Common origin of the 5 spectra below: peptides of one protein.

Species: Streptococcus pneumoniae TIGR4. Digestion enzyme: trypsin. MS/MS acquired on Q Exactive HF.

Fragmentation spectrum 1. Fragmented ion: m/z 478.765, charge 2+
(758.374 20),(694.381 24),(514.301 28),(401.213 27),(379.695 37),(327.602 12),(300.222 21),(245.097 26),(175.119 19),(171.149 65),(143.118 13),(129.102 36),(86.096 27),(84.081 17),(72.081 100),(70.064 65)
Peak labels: 175.119 = y1+ +R | 401.213 = y3+ +PE | 514.301 = y4+ +L | 758.374 = y6+ +PM(+15.99) | 379.695 = y6++ | 171.149 = a2+ | 245.097 = internal-PM(+15.99) | 70.064 = imm P | 72.081 = imm V | 86.096 = imm L/I
Best match: VVPM(+15.99)LPER (prob. 0.99)

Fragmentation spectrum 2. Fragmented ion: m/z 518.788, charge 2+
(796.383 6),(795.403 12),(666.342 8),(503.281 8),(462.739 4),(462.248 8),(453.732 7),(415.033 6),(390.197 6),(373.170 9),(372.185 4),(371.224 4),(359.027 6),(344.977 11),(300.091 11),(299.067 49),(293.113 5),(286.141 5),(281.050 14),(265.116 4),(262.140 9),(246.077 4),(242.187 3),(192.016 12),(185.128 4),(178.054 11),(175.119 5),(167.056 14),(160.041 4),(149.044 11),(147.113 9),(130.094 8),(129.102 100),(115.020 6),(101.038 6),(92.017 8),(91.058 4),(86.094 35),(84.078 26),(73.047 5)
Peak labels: 147.113 = y1+ +K | 262.140 = y2+ +D | 390.197 = y3+ +Q | 503.281 = y4+ +L | 666.342 = y5+ +Y | 795.403 = y6+ +E | 462.248 = y7++ +K | 242.187 = b2+ +IK | 371.224 = b3+ +E | 129.102 = y1-H2O+ | 372.185 = y3-H2O+ | 373.170 = y3-NH3+ | 453.732 = y7-NH3++ | 86.094 = imm L/I
Best match: IKEYLQDK (prob. 0.99)

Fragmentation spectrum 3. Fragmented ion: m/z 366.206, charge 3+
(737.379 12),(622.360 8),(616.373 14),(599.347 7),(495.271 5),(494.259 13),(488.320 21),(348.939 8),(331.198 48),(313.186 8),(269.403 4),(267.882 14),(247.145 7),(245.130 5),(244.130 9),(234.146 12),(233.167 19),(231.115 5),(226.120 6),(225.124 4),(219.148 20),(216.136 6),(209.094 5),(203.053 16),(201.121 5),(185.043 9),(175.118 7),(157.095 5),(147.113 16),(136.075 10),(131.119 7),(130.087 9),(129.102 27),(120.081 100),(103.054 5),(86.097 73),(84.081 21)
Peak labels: 147.113 = y1+ +K | 234.146 = y2+ +S | 331.198 = y3+ +P | 494.259 = y4+ +Y | 622.360 = y5+ +K | 737.379 = y6+ +D | 247.145 = b2+ +VF | 129.102 = y1-H2O+ | 130.087 = y1-NH3+ | 216.136 = y2-H2O+ | 313.186 = y3-H2O+ | 157.095 = y3-H2O++ | 219.148 = a2+ | 244.130 = internal-DK | 84.081 = imm K-NH3 | 86.097 = imm L/I | 120.081 = imm F | 136.075 = imm Y
Best match: VFIDKYPSK (prob. 0.99)

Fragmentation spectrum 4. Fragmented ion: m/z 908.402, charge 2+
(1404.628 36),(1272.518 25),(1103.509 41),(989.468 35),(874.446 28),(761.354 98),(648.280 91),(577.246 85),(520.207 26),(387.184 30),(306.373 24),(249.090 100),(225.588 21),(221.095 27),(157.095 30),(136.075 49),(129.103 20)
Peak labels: 577.246 = y5+ | 648.280 = y6+ +A | 761.354 = y7+ +L | 874.446 = y8+ +I | 989.468 = y9+ +D | 1103.509 = y10+ +N | 1404.628 = y13+ +SDV | 249.090 = b2+ +M(+15.99)T | 387.184 = y3-H2O+ | 221.095 = a2+ | 136.075 = imm Y
Best match: M(+15.99)TYSDVNDILAGDEEK (prob. 0.99)

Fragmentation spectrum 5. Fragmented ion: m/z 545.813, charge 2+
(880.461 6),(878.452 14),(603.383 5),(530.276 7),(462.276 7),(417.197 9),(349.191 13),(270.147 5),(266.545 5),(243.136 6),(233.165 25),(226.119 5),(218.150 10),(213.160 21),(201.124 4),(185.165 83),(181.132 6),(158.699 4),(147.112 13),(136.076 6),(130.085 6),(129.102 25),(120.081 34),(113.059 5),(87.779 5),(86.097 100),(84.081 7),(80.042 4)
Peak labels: 147.112 = y1+ +K | 218.150 = y2+ +A | 349.191 = y3+ +M | 462.276 = y4+ +L | 878.452 = y8+ | 213.160 = b2+ +IV | 129.102 = y1-H2O+ | 130.085 = y1-NH3+ | 201.124 = y2-NH3+ | 185.165 = a2+ | 243.136 = internal-IE | 417.197 = internal-SSIE | 84.081 = imm K-NH3 | 86.097 = imm L/I
Best match: IVSSIELMAK (prob. 0.99)

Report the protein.
Ribonuclease R (rnr, A0A0H2UPW1).

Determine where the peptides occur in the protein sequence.
IKEYLQDK (5-12), VFIDKYPSK (183-191), VVPMLPER (319-326), MTYSDVNDILAGDEEK (371-386), IVSSIELMAK (393-402).

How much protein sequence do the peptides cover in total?
Out of 784 residues, 51; that is 7%.